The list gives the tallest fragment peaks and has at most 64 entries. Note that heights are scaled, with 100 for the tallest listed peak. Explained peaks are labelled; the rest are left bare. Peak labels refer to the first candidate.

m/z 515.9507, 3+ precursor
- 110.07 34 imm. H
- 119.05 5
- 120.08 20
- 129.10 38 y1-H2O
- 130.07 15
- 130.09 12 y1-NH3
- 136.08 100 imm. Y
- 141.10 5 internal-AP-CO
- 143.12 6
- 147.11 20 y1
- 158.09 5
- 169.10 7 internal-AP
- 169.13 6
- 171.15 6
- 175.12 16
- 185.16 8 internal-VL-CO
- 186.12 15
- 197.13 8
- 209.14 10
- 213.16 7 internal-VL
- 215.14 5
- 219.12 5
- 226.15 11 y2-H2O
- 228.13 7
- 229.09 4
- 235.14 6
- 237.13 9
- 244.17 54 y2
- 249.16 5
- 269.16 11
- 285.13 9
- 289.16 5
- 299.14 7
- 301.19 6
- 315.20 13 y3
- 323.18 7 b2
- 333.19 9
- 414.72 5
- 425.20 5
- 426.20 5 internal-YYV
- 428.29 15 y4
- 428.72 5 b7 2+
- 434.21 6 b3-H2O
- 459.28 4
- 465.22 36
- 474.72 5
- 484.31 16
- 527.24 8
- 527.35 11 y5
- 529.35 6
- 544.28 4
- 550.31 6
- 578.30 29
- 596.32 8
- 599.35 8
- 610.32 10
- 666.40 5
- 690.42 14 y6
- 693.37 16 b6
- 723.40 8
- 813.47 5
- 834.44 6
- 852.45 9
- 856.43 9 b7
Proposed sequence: HK[+57.0215]EIGAYYVLAPK (about even); H[+57.0215]KEIGAYYVLAPK (less likely); [+57.0215]-HKEIGAYYVLAPK (less likely)
The peaks do not settle the modification site.

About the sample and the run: The sample is from Aliivibrio salmonicida LFI1238. Cultures in minimal medium with 1% beta-chitin harvested at mid-exponential phase; supernatant, pellet and chitin-bound fractions; BugBuster lysis, TCA precipitation, short SDS-gel cleanup, in-gel trypsin digestion, C18 ZipTip; label-free LC-MS/MS on Q Exactive. Conditions of this sample: strain: LFI1238; medium: minimal medium with 1% beta-chitin as sole carbon source; time: mid-exponential phase. The digesting enzyme was trypsin. Mass spectrometer Q Exactive, fragmentation HCD.